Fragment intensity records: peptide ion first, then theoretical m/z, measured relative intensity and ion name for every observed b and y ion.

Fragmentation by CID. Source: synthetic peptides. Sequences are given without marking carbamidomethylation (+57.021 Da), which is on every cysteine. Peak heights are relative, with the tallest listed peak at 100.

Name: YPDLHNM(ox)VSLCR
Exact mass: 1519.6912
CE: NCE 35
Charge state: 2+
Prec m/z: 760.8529
630.795,100 = y10(2+);
895.412,100 = y7;
573.281,97 = y9(2+);
679.321,89 = y11(2+);
1032.471,82 = y8;
535.266,55 = y4;
516.739,47 = y8(2+);
626.293,42 = b5;
1145.555,39 = y9;
376.150,32 = b3;
634.334,29 = y5;
740.336,26 = b6;
1260.582,24 = y10;
781.370,21 = y6;
986.440,21 = b8;
489.234,18 = b4;
887.372,16 = b7;
448.234,13 = y3;
1186.556,11 = b10;
1346.587,11 = b11;
335.150,8 = y2;
673.797,8 = b11(2+);
261.123,5 = b2;
1073.472,5 = b9;
444.189,3 = b7(2+);
537.240,3 = b9(2+);
1357.635,3 = y11
END

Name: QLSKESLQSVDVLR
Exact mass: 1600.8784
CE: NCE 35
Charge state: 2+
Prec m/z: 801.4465
1016.573,100 = y9;
1145.616,80 = y10;
680.875,77 = y12(2+);
387.271,66 = y3;
688.399,66 = y6;
816.457,41 = y7;
502.298,34 = y4;
1360.743,31 = y12;
637.359,27 = y11(2+);
929.541,26 = y8;
1215.622,26 = b11;
737.417,23 = y13(2+);
550.801,18 = b10(2+);
786.436,18 = b7;
601.367,16 = y5;
1273.711,15 = y11;
673.352,12 = b6;
914.494,12 = b8;
1100.595,11 = b10;
1427.774,9 = b13;
288.203,8 = y2;
586.320,7 = b5;
714.391,5 = b13(2+);
329.182,4 = b3;
457.277,4 = b4;
457.751,4 = b8(2+);
573.312,4 = y10(2+);
657.849,4 = b12(2+);
1001.526,4 = b9;
242.150,3 = b2;
508.790,3 = y9(2+);
1314.690,3 = b12;
393.721,1 = b7(2+);
608.314,1 = b11(2+)
END

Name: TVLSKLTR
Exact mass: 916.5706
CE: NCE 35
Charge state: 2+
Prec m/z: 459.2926
359.235,100 = y6(2+);
717.462,68 = y6;
604.378,45 = y5;
201.123,25 = b2;
389.251,19 = y3;
517.346,14 = y4;
408.769,11 = y7(2+);
276.167,5 = y2;
302.692,5 = y5(2+);
314.207,5 = b3;
175.119,4 = y1;
259.176,4 = y4(2+);
401.239,3 = b4;
529.334,2 = b5;
642.419,2 = b6;
743.466,2 = b7
END

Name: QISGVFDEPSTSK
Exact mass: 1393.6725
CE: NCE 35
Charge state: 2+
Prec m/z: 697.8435
910.415,100 = y8;
1153.537,38 = y11;
519.277,31 = y5;
763.347,28 = y7;
648.320,18 = y6;
577.272,12 = y11(2+);
485.272,8 = b5;
1066.505,8 = y10;
876.410,7 = b8;
1009.484,6 = y9;
242.150,5 = b2;
747.367,4 = b7;
632.340,3 = b6;
234.145,2 = y2;
329.182,2 = b3;
422.225,2 = y4;
533.756,2 = y10(2+);
633.814,2 = y12(2+);
335.193,1 = y3
END

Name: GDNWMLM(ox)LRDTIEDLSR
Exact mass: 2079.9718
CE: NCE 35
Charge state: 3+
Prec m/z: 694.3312
682.846,100 = y11(2+);
804.908,100 = y13(2+);
619.305,64 = y5;
732.389,57 = y6;
675.302,52 = b11(2+);
897.948,41 = y14(2+);
739.388,36 = y12(2+);
731.844,34 = b12(2+);
609.328,30 = y10(2+);
552.786,20 = y9(2+);
796.366,20 = b13(2+);
948.463,18 = y8;
490.262,14 = y4;
567.265,14 = b9(2+);
624.779,14 = b10(2+);
954.969,14 = y15(2+);
604.218,11 = b5;
473.178,9 = b4;
717.302,9 = b6;
833.436,9 = y7;
910.421,9 = b15(2+);
366.698,7 = y6(2+);
375.235,7 = y3;
853.879,7 = b14(2+);
864.338,7 = b7;
977.422,7 = b8;
262.151,5 = y2;
953.937,5 = b16(2+);
287.099,2 = b3;
310.156,2 = y5(2+);
474.735,2 = y8(2+)
END